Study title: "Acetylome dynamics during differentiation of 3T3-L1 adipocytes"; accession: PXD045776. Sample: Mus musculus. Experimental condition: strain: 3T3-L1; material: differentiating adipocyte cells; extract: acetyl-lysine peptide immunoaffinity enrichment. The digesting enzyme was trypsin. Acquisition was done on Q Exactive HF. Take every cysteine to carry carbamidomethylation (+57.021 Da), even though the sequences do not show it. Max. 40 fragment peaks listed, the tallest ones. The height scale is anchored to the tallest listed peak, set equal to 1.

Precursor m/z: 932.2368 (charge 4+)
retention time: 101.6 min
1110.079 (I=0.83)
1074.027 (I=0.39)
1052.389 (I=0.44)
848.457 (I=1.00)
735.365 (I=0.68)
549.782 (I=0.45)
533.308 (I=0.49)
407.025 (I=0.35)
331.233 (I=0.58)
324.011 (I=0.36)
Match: QSKPVTTPEEIAQVATISANGDKDIGNIISDAMK[Propionyl]K (0.25); or QSKPVTTPEEIAQVATISANGDKDIGNIISDAMKK[Propionyl] (0.10)
Fragment ions, assuming the first: 331.233 y2 | 533.308 y4 | 735.365 y6 | 848.457 y7